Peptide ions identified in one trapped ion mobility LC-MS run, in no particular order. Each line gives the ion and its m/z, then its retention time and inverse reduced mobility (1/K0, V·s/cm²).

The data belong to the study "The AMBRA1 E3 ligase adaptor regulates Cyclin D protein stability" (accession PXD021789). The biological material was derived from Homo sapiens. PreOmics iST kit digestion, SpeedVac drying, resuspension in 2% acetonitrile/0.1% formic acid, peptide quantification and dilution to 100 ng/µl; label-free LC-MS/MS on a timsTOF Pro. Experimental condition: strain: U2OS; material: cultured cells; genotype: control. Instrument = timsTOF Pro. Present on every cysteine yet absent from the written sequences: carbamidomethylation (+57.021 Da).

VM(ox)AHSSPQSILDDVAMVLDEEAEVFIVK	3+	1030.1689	46.8	1.069
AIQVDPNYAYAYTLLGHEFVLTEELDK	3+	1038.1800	37.2	1.100
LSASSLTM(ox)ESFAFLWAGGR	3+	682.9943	34.8	0.942
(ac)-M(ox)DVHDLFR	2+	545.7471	18.5	0.894
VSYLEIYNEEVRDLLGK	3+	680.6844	33.2	0.935
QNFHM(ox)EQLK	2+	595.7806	5.2	0.930
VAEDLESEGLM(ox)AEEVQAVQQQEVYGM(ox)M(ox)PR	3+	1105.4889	23.5	1.242
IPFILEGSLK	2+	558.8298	30.2	0.878
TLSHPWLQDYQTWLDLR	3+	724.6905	30.9	0.923
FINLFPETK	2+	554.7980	23.9	0.885
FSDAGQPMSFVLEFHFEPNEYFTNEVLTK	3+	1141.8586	37.6	1.137
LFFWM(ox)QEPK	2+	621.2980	24.4	0.924
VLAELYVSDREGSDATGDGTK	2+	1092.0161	16.4	1.259
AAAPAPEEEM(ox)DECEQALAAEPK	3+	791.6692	15.6	1.003
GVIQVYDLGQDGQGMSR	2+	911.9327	20.9	1.118
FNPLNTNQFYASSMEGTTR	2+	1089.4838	23.3	1.227
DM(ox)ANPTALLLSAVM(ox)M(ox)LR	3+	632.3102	39.6	0.958
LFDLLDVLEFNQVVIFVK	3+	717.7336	46.9	0.970
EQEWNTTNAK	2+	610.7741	5.3	0.912
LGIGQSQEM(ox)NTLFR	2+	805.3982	19.6	1.093
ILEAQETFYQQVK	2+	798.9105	19.4	1.078
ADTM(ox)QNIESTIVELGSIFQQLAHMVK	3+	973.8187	47.0	1.184
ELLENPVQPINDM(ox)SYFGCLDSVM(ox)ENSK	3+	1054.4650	28.3	1.084
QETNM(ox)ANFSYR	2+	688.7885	9.7	0.974
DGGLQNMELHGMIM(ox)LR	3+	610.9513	23.9	0.866
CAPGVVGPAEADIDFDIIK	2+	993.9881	28.4	1.194
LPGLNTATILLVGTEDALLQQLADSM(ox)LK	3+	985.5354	47.0	1.195
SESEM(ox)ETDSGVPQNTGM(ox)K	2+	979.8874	5.9	1.114
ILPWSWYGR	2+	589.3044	26.3	0.915
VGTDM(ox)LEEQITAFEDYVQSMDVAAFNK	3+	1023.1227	42.3	1.166
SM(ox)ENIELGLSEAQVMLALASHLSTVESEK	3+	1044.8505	40.7	1.208
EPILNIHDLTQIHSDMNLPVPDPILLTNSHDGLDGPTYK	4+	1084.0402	34.5	1.182
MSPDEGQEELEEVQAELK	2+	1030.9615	24.9	1.183
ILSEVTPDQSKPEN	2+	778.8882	11.6	1.029
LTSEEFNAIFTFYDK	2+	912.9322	31.8	1.131
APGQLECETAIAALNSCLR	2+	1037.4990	25.7	1.201
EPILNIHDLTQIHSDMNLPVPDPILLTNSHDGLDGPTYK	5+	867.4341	34.6	1.121
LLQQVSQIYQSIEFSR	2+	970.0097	29.3	1.176
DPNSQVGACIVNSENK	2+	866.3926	13.2	1.056
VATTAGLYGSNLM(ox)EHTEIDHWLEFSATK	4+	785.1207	27.1	1.012
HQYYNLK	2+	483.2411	6.0	0.865
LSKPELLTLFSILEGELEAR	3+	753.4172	42.7	0.963
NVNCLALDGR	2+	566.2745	12.6	0.878
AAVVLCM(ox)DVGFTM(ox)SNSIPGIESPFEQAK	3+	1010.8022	30.0	1.079
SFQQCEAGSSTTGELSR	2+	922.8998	11.1	1.092
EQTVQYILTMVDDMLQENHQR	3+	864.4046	42.3	1.073